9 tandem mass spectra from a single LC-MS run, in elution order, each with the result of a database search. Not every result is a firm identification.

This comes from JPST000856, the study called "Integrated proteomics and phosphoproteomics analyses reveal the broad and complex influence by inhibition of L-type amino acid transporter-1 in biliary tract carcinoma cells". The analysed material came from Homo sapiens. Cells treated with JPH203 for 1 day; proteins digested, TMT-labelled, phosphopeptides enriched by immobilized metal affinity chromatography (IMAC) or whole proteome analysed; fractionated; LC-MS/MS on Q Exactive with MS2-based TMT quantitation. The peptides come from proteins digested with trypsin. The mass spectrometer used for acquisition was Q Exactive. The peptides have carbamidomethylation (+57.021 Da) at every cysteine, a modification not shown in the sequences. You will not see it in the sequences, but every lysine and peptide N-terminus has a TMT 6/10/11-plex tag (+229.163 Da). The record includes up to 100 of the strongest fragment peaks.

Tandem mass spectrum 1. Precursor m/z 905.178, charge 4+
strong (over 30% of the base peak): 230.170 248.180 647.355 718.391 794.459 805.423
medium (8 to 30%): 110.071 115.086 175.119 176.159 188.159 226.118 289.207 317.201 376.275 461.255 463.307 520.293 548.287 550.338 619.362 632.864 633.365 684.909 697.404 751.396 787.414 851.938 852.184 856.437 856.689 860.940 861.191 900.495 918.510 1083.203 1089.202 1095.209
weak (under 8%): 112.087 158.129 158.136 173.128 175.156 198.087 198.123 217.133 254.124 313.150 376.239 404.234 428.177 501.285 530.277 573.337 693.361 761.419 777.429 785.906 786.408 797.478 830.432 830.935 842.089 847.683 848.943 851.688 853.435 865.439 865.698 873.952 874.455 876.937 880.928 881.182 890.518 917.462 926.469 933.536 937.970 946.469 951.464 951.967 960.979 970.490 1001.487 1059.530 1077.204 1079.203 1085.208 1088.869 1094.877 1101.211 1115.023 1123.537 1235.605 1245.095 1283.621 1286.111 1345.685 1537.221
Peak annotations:
ion	m/z
y1	376.28
y2	463.31
y3	550.34
y4	697.40
y5	794.46
y9(2+)	632.86
y11(2+)	761.42
b1	317.20
b2	404.23
b3	461.26
b4	548.29
b5	647.36
b6	718.39
b7	805.42
b8	918.51
b12	1345.69
b13(2+)	751.40
y5-NH3	777.43
y6-NH3	933.54
y15-H3PO4(2+)	926.47
b4-H2O	530.28
b7-H2O	787.41
b8-H2O	900.50
b14-H3PO4(2+)	785.91
a1	289.21
a2	376.24
a4	520.29
a5	619.36
a8	890.52
internal-PQS	313.15
internal-PQSD	428.18
imm R-NH3	112.09
intact tag	230.17
y9(2+) isotope	633.37
b14-H3PO4(2+) isotope	786.41
ID: SSGSVASLPQSDRS[Phospho]SSSS[Phospho]QESLNRPFSSK
Estimated confidence: 30%
Runners-up: SSGSVASLPQSDRS[Phospho]SS[Phospho]SSQESLNRPFSSK (prob. 20%); SSGSVASLPQSDRS[Phospho]SSS[Phospho]SQESLNRPFSSK (prob. 20%); SSGSVASLPQSDRS[Phospho]S[Phospho]SSSQESLNRPFSSK (prob. 15%); none of these (prob. 15%)
The doubt is over which residue is modified.
Measured neutral mass: 3616.683 Da

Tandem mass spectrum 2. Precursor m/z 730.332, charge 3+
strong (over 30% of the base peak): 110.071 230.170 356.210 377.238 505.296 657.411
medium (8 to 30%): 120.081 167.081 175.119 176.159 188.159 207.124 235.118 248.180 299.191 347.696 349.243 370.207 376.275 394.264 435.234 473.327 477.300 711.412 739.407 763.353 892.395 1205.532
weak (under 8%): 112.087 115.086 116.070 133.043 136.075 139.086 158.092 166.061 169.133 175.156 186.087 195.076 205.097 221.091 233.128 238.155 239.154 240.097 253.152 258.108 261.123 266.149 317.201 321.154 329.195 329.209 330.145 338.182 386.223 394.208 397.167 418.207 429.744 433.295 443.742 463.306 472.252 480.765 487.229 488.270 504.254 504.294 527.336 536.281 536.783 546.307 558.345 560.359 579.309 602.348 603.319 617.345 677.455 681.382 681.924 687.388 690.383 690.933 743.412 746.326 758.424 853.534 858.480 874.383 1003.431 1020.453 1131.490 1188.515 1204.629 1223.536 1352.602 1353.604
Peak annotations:
ion	m/z
y1	175.12
y2	338.18
y3	435.23
b1	377.24
b2	505.30
b3	602.35
b4	739.41
b4(2+)	370.21
b5(2+)	443.74
b6(2+)	472.25
b7(2+)	536.28
y1-NH3	158.09
y2-NH3	321.15
y3-NH3	418.21
y4-H3PO4	504.25
y5-H3PO4	603.32
y6-H3PO4	763.35
y7-H3PO4	892.40
y8-H3PO4	1020.45
y10-H3PO4	1205.53
y11-H3PO4	1352.60
b2-NH3	488.27
a1	349.24
a2	477.30
a4	711.41
internal-GQ	186.09
internal-FG	205.10
internal-PH-CO	207.12
internal-PY-CO	233.13
internal-PH	235.12
internal-QE-H2O	240.10
internal-QE	258.11
internal-PY	261.12
imm H	110.07
imm R-NH3	112.09
imm F	120.08
imm C(cam)	133.04
imm Y	136.08
intact tag	230.17
b7(2+) isotope	536.78
y11-H3PO4 isotope	1353.60
ID: FQPHFGQQECVS[Phospho]PYR
Estimated confidence: 99%
Explained intensity: 58% | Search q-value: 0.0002 | Measured neutral mass: 2187.974 Da

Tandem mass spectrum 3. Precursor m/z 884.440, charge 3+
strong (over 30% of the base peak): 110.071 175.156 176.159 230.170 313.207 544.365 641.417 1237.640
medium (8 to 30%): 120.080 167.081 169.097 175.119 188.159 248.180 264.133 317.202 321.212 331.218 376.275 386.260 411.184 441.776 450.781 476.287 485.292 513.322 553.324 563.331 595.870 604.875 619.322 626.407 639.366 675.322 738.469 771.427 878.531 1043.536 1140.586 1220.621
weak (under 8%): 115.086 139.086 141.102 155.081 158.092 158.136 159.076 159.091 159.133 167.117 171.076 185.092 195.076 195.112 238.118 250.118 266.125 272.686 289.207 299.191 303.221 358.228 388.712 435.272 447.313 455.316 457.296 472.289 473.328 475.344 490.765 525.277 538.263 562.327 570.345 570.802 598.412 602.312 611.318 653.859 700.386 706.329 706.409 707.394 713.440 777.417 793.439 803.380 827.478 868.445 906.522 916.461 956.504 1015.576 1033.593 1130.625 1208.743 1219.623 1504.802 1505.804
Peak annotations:
ion	m/z
y1	175.12
y3	435.27
y4	563.33
y5	700.39
y6	771.43
y8	956.50
y9	1043.54
y10	1140.59
y10(2+)	570.80
y11	1237.64
y11(2+)	619.32
y14	1504.80
b1	411.18
b4(2+)	490.77
y1-NH3	158.09
y7-NH3	868.45
y11-H2O	1219.62
y11-NH3	1220.62
b4-H3PO4(2+)	441.78
b5-H3PO4(2+)	525.28
b7-H3PO4(2+)	602.31
internal-PPSANA	538.26
internal-PKD	570.35
imm H	110.07
imm F	120.08
intact tag	230.17
y14 isotope	1505.80
ID: T[Phospho]PKDS[Phospho]PGIPPSANAHQLFR
Estimated confidence: 99%
Explained intensity: 35% | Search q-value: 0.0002 | Measured neutral mass: 2650.298 Da

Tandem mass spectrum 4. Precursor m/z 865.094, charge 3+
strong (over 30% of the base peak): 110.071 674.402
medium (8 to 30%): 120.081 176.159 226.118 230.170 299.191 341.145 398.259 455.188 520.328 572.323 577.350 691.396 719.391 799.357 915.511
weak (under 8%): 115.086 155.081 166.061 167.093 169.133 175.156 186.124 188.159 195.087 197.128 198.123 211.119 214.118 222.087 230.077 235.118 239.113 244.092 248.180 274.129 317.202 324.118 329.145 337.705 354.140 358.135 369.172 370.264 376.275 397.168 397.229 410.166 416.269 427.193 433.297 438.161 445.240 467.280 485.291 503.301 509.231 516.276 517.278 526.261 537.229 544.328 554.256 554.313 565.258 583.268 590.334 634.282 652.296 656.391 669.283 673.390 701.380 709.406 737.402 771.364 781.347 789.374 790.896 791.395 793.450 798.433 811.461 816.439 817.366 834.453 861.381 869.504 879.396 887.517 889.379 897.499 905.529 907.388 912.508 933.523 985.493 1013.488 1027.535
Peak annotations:
ion	m/z
y1	376.28
y2	433.30
y3	520.33
y4	577.35
y5	674.40
y5(2+)	337.71
y6	811.46
y7	912.51
y8	1027.54
y13(2+)	790.90
b1	397.17
b3	583.27
b5	817.37
b7	1013.49
y2-NH3	416.27
y3-NH3	503.30
y5-H2O	656.39
y6-H2O	793.45
y6-H2O(2+)	397.23
b2-H3PO4	398.26
b3-H3PO4	485.29
b3-H2O	565.26
b4-H3PO4	572.32
b4-H2O	652.30
b5-H3PO4	719.39
b5-H2O	799.36
b6-H3PO4	816.44
b7-H3PO4	915.51
a1	369.17
a5	789.37
a7	985.49
internal-PG	155.08
internal-PV-CO	169.13
internal-NV-CO	186.12
internal-PV	197.13
internal-PQ-CO	198.12
internal-TH-CO	211.12
internal-NV	214.12
internal-PQ	226.12
internal-DN	230.08
internal-HP	235.12
internal-TH	239.11
internal-QD	244.09
internal-DNV	329.15
internal-PQD	341.15
internal-DTH	354.14
internal-QDN	358.14
internal-PQDN	455.19
internal-PQDNV	554.26
internal-PQDNVD	669.28
imm H	110.07
imm F	120.08
intact tag	230.17
y13(2+) isotope	791.40
ID: S[Phospho]VSSFPVPQDNVDTHPGSGK
Estimated confidence: 90%
Runners-up: SVS[Phospho]SFPVPQDNVDTHPGSGK (prob. 10%)
The doubt is over which residue is modified.
Explained intensity: 73% | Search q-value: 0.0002 | Measured neutral mass: 2592.260 Da

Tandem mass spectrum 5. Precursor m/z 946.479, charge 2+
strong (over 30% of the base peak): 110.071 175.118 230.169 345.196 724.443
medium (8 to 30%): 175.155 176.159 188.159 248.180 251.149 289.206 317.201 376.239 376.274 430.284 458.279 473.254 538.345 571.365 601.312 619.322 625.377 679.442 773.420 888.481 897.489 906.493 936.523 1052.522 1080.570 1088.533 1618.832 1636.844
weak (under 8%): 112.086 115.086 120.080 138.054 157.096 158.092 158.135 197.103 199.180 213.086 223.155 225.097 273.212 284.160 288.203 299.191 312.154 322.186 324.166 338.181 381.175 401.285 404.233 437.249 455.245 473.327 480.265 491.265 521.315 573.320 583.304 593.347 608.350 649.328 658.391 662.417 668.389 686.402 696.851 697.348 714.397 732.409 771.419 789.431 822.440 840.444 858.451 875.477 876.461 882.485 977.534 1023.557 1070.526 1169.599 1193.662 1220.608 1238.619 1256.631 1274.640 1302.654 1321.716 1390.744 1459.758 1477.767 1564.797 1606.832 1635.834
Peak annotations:
ion	m/z
y1	175.12
y2	288.20
y3	401.29
y4	538.35
y5	625.38
y6	724.44
y8	936.52
y9	1023.56
y10	1080.57
y11	1193.66
y12	1321.72
b1	317.20
b2	404.23
y1-NH3	158.09
y4-NH3	521.32
y5-NH3	608.35
y7-NH3	822.44
y13-H3PO4	1390.74
y14-H3PO4	1477.77
b3-H3PO4	473.25
b4-H3PO4	601.31
b5-H3PO4	714.40
b6-H3PO4	771.42
b7-H3PO4	858.45
b9-H3PO4	1070.53
b10-H3PO4	1169.60
b11-H3PO4	1256.63
b12-H3PO4(2+)	697.35
a1	289.21
a2	376.24
p-H3PO4(2+)	897.49
internal-PDV	312.15
internal-VSH	324.17
internal-SHL	338.18
internal-VSHL	437.25
internal-PDVSHL	649.33
imm H	110.07
imm R-NH3	112.09
intact tag	230.17
ID: SSS[Phospho]QLGSPDVSHLIR
Estimated confidence: 80%
Runners-up: SSSQLGS[Phospho]PDVSHLIR (prob. 20%)
The doubt is over which residue is modified.
Measured neutral mass: 1890.943 Da

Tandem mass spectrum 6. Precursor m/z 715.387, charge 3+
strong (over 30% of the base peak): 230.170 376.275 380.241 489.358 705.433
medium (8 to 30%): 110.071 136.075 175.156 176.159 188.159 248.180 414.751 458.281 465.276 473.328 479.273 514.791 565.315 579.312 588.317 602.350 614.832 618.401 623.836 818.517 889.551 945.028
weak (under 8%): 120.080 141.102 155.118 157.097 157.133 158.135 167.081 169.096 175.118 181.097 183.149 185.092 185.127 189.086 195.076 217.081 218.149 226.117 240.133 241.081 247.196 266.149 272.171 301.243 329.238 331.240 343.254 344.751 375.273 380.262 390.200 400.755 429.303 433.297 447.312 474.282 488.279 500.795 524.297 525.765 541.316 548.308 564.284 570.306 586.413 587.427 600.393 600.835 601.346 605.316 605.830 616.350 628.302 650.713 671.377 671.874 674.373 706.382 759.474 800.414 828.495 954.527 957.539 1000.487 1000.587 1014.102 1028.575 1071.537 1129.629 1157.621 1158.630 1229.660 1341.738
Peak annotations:
ion	m/z
y1	376.28
y2	489.36
y3	618.40
y4	705.43
y5	818.52
y6	889.55
b1	587.43
b3	759.47
b3(2+)	380.24
b7(2+)	628.30
y3-H2O	600.39
y5-H2O(2+)	400.76
y7-H2O	1000.59
y7-H2O(2+)	500.80
y9-H2O(2+)	600.84
b4-H3PO4	828.50
b4-H3PO4(2+)	414.75
b5-H3PO4	957.54
b5-H3PO4(2+)	479.27
b6-H3PO4	1028.58
b6-H3PO4(2+)	514.79
b7-H3PO4	1157.62
b7-H3PO4(2+)	579.31
b8-H3PO4(2+)	614.83
b9-H3PO4	1341.74
b9-H3PO4(2+)	671.38
internal-AL-CO	157.13
internal-AL	185.13
internal-SE-CO	189.09
internal-SE	217.08
intact tag	230.17
b9-H3PO4(2+) isotope	671.87
b7-H3PO4 isotope	1158.63
ID: KGDS[Phospho]EAEALSEIK
Estimated confidence: 99%
Explained intensity: 56% | Measured neutral mass: 2143.139 Da

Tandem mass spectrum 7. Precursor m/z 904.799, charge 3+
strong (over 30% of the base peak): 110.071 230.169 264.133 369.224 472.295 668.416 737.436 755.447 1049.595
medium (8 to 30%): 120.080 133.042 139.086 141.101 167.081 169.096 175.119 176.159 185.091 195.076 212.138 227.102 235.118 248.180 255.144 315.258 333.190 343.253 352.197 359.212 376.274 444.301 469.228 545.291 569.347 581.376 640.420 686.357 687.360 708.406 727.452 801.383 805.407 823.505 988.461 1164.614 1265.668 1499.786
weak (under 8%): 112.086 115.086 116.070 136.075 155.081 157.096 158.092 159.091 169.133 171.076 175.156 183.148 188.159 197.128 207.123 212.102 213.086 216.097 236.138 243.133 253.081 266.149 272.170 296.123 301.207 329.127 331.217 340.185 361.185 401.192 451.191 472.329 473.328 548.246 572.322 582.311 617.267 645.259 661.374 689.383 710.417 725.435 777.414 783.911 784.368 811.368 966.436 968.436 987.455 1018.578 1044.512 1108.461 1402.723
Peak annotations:
ion	m/z
y1	175.12
y2	272.17
y3	369.22
y5	581.38
y6	710.42
y7	823.51
y9	1049.60
y10	1164.61
y11	1265.67
y12	1402.72
y13	1499.79
b1	343.25
b2	472.30
b3	569.35
b4	668.42
b5	755.45
y1-NH3	158.09
y2-NH3	255.14
y3-NH3	352.20
b5-H2O	737.44
b8-H3PO4	1018.58
a1	315.26
a2	444.30
a4	640.42
a5	727.45
internal-SP-CO	157.10
internal-SP-H2O	167.08
internal-PV-CO	169.13
internal-SP	185.09
internal-PV	197.13
internal-PH-CO	207.12
internal-DP	213.09
internal-EP	227.10
internal-PH	235.12
internal-EL	243.13
internal-PEL	340.19
internal-PHTD	451.19
internal-PELE	469.23
internal-PPHTD	548.25
internal-PELEL	582.31
internal-PVSPPS[Phospho]	645.26
imm H	110.07
imm R-NH3	112.09
intact tag	230.17
ID: LEPVSPPS[Phospho]PPHTDPELELVPPR
Estimated confidence: 98%
Explained intensity: 64% | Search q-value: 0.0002 | Measured neutral mass: 2711.375 Da

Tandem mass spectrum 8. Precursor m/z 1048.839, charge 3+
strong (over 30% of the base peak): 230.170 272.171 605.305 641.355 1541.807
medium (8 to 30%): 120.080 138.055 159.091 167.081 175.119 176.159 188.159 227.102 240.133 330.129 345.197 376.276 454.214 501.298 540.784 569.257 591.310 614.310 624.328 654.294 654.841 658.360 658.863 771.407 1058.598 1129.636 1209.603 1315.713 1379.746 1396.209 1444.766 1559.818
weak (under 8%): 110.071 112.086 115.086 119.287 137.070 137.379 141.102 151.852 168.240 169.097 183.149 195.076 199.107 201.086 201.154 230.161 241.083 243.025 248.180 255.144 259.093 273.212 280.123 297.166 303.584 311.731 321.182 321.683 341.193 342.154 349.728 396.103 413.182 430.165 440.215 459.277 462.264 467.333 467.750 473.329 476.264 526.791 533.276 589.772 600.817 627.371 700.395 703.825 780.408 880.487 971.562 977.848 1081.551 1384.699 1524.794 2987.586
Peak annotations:
ion	m/z
y1	175.12
y2	272.17
y8(2+)	614.31
b1	345.20
b2	501.30
b6(2+)	454.21
b9(2+)	589.77
b10(2+)	654.29
b11(2+)	703.83
y2-NH3	255.14
y3-H3PO4	341.19
y4-H3PO4(2+)	349.73
y6-H3PO4	971.56
y7-H3PO4	1058.60
y8-H3PO4	1129.64
y9-H3PO4	1315.71
y9-H3PO4(2+)	658.36
y10-H3PO4	1444.77
y11-H3PO4	1541.81
y11-H3PO4(2+)	771.41
b4-H3PO4	641.36
b4-H3PO4(2+)	321.18
b7-H3PO4	880.49
b8-H3PO4(2+)	476.26
b9-H3PO4(2+)	540.78
b10-H3PO4	1209.60
b10-H3PO4(2+)	605.31
b11-H3PO4(2+)	654.84
internal-PA-CO	141.10
internal-PA	169.10
internal-PE-CO	199.11
internal-AE	201.09
internal-PE	227.10
internal-PAA	240.13
internal-EE-H2O	241.08
internal-EE	259.09
internal-AEE	330.13
internal-PEW	413.18
internal-PAAAE	440.22
internal-PAAAEE	569.26
imm R-NH3	112.09
imm W	159.09
intact tag	230.17
y9-H3PO4(2+) isotope	658.86
ID: DRAS[Phospho]PAAAEEVVPEWASCLKS[Phospho]PR
Estimated confidence: 99%
Explained intensity: 69% | Measured neutral mass: 3143.495 Da

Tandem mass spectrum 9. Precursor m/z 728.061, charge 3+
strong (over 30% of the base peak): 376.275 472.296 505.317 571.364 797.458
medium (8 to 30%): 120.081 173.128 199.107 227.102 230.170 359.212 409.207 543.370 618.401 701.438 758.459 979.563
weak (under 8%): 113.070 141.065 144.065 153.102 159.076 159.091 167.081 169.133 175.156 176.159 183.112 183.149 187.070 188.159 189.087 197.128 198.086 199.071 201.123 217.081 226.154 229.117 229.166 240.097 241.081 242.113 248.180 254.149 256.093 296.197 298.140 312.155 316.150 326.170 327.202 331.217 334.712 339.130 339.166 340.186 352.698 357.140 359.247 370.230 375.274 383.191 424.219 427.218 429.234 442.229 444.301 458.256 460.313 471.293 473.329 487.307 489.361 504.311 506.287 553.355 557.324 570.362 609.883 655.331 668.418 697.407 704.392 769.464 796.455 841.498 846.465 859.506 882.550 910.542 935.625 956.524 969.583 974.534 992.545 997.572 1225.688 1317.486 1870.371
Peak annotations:
ion	m/z
y1	376.28
y2	505.32
y3	618.40
b1	359.21
b2	472.30
b3	571.36
b4	668.42
b5	797.46
b6	910.54
b7	997.57
b9	1225.69
y1-NH3	359.25
y2-H2O	487.31
y4-H3PO4	701.44
y5-H3PO4	758.46
y6-H3PO4	859.51
y7-H3PO4	974.53
b3-H2O	553.36
b7-H2O	979.56
a1	331.22
a2	444.30
a3	543.37
a5	769.46
a6	882.55
a7	969.58
internal-TG-H2O	141.07
internal-TG	159.08
internal-VP-CO	169.13
internal-LS-CO	173.13
internal-LS-H2O	183.11
internal-DT-CO	189.09
internal-VP	197.13
internal-DT-H2O	199.07
internal-PE-CO	199.11
internal-LS	201.12
internal-DT	217.08
internal-PE	227.10
internal-LD	229.12
internal-SLD-H2O	298.14
internal-SLD	316.15
internal-VPE	326.17
internal-PEL	340.19
internal-PELS	427.22
internal-LSLD	429.23
internal-PELSLD	655.33
intact tag	230.17
ID: ELVPELSLDTGT[Phospho]LEK
Estimated confidence: 95%
Explained intensity: 82% | Measured neutral mass: 2181.161 Da